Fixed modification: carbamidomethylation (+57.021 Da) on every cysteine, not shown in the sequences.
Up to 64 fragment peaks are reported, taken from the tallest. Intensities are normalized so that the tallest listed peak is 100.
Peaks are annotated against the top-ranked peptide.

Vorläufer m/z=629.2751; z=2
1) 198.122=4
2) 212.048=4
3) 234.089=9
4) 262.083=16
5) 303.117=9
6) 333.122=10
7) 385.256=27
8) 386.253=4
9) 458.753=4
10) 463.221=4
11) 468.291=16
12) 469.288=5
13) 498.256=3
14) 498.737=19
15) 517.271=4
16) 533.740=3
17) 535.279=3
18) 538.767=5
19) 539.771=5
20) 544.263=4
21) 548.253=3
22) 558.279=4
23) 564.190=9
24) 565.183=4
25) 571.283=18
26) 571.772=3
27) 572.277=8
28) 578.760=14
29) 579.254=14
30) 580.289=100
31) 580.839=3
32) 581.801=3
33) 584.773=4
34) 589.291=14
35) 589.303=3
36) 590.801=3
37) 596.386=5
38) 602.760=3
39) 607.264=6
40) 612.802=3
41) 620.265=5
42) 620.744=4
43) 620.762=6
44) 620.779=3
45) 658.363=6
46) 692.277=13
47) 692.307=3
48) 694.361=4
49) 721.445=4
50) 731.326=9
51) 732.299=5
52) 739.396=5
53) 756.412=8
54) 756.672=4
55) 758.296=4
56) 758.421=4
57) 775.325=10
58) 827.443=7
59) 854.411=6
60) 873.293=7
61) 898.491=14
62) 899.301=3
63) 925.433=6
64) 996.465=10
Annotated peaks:
* 385.256 = y3
* 694.361 = y5
* 854.411 = y6
* 925.433 = y7
* 463.221 = y7^2
* 996.465 = y8
* 498.737 = y8^2
* 578.760 = y9^2
* 262.083 = b2
* 333.122 = b3
* 564.190 = b5
* 692.277 = b6
* 873.293 = b7
* 468.291 = y4-H3PO4
* 548.253 = y4-H2O
* 596.386 = y5-H3PO4
* 756.412 = y6-H3PO4
* 827.443 = y7-H3PO4
* 898.491 = y8-H3PO4
* 775.325 = b7-H3PO4
* 234.089 = a2
* 580.289 = precursor-H3PO4^2
* 620.265 = precursor-H2O^2
* 620.762 = precursor-NH3^2
Ranking:
1) TCAACKT(ph)PIR (confidence 0.99)
PTMs: phosphorylation on T7 | Error: -4.0 ppm | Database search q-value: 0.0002 | Measured neutral mass: 1256.536 Da | Cleavage: one end was not made by the enzyme

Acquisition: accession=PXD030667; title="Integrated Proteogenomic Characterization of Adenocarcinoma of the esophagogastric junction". Derived from Homo sapiens. Tissue ground in liquid nitrogen, Triton X-100 lysis, TCA precipitation, trypsin digestion; IMAC phosphopeptide enrichment for phosphoproteome; nanoElute nanoLC on 25 cm C18 column, timsTOF Pro in PASEF mode. The proteins had been digested by trypsin.